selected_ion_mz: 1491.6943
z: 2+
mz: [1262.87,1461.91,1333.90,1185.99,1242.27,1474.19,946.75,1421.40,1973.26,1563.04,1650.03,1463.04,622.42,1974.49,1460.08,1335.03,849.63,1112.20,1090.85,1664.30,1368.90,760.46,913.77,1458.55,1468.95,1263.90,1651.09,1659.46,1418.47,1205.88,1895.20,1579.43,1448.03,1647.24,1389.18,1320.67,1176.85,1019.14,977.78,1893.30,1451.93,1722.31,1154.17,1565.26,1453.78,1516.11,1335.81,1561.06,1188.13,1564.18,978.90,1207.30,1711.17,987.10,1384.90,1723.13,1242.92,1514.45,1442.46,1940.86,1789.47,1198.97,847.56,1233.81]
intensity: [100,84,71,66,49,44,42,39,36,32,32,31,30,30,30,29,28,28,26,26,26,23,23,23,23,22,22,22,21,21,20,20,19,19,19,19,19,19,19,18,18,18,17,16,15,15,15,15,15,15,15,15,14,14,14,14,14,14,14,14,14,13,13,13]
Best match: AAEEVIFGEPEM(ox)TTGAAGDLQQVTQM(ox)AR, probability 0.99
Modified residues: oxidation on M12 and oxidation on M26
Elemental formula: C124H200N34O47S2
Theoretical neutral mass: 2981.3747 Da
Error: -0.2 ppm
Cleavages seen: 13 of 27
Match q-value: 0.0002
Labelled peaks:
622.42  y5
849.63  y7
946.75  b9
977.78  y8
978.90  y8 isotope
1019.14  y19^2+
1090.85  y9
1112.20  y21^2+
1185.99  y22^2+
1205.88  y10
1242.27  y23^2+
1262.87  y11
1263.90  y11 isotope
1333.90  y12
1335.03  y12 isotope
1461.91  y14
1463.04  y14 isotope
1563.04  y15
1564.18  y15 isotope
1650.03  b16
1651.09  b16 isotope

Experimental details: Organism: Selaginella moellendorffii. Sample conditions: run type: fraction series; material: green tissue; extract: native protein extract, size exclusion chromatography; fraction: SEC fraction 12. Enzymatic digestion was performed using trypsin. Source instrument: Orbitrap Fusion Lumos. Fragment tolerance: 0.5 m/z.